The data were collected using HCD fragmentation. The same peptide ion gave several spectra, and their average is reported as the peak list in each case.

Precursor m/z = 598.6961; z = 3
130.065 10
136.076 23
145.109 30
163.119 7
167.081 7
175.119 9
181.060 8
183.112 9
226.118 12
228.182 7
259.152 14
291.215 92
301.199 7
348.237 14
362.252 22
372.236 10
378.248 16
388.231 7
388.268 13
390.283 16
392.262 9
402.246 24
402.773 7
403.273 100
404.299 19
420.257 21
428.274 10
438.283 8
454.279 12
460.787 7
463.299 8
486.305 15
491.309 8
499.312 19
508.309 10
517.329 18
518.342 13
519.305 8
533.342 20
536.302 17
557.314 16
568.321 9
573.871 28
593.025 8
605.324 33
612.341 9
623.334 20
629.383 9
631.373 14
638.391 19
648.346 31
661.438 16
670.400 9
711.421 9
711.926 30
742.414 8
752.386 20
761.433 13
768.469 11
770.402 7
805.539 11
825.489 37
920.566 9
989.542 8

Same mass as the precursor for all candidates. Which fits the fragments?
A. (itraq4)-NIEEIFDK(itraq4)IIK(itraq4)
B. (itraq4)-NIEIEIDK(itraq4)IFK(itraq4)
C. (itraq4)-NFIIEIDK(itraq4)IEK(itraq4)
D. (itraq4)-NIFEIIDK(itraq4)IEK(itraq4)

Candidate D, (itraq4)-NIFEIIDK(itraq4)IEK(itraq4). b and y ions matched: 6 for A, 6 for B, 15 for C and 19 for D.

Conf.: firm
Explained peaks: 145.109 -> tag ion, 259.152 -> b1, 291.215 -> y1, 372.236 -> b2, 388.231 -> int(DK(itraq4)), 402.246 -> y2-H2O, 403.273 -> y4^2+, 420.257 -> y2, 460.787 -> y5^2+, 491.309 -> a3, 517.329 -> y6^2+, 519.305 -> b3, 533.342 -> y3, 573.871 -> y7^2+, 593.025 -> p-NH3^3+, 629.383 -> y8-H2O^2+, 631.373 -> b8^2+, 638.391 -> y8^2+, 648.346 -> b4, 711.926 -> y9^2+, 761.433 -> b5, 768.469 -> y10^2+, 805.539 -> y4, 920.566 -> y5, 989.542 -> b7